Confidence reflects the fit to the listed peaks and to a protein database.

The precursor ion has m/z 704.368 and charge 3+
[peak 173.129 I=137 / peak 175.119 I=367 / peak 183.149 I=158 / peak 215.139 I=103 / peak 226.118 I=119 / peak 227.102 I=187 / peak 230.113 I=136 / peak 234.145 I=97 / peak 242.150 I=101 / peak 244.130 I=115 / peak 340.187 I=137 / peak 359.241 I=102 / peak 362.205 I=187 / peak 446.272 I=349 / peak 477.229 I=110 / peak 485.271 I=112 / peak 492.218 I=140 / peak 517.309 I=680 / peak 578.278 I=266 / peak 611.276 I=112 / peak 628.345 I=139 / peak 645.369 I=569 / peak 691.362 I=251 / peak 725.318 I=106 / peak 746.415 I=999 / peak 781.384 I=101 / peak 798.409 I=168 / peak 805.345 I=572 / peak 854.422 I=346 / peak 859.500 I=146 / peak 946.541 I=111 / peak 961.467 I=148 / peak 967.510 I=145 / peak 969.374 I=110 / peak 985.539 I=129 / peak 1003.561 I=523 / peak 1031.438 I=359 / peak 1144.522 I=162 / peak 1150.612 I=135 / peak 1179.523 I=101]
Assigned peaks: 175.12 y(1) +R; 359.24 y(3) +AI; 446.27 y(4) +S; 517.31 y(5) +A; 645.37 y(6) +Q; 746.42 y(7) +T; 859.50 y(8) +L; 946.54 y(9) +S; 1003.56 y(10) +G; 1150.61 y(11) +F; 244.13 b(2) +DK; 485.27 b(4) +IQ; 798.41 b(7) +QAN; 961.47 b(8) +Y; 628.35 y(6)-NH3; 985.54 y(10)-H2O; 226.12 b(2)-H2O; 227.10 b(2)-NH3; 340.19 b(3)-NH3; 781.38 b(7)-NH3; 215.14 LT internal; 230.11 TQ internal; 242.15 IQ internal
Rank 1: DKIQQANYFGSLTQASAIR
ID confidence: confident, 99%
Mods: none
Formula: C92H147N27O30
Calculated monoisotopic mass: 2110.0807 Da
Stretches of unproven order: D1-K2, I3-Q4, Q5-N7, A17-I18
Apparently also in the isolation window: RDGYPTDPELIYLTDGASK (3+), giving 234.15 y(2); 362.21 y(4); 477.23 y(5); 492.22 b(4); 578.28 y(6); 691.36 y(7); 805.35 b(7); 854.42 y(8); 967.51 y(9); 1031.44 b(9); 1144.52 b(10)

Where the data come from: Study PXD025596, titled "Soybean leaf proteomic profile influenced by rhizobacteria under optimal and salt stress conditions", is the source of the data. The analysed material came from Glycine max. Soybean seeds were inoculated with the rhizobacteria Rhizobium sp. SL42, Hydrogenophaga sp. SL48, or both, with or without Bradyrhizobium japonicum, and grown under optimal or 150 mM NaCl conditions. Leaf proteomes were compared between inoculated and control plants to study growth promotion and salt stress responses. Conditions of this sample: material: leaf; setting: growth chamber, vermiculite; time: 28 days after planting. Enzymatic digestion was performed using trypsin. MS instrument: Q Exactive HF.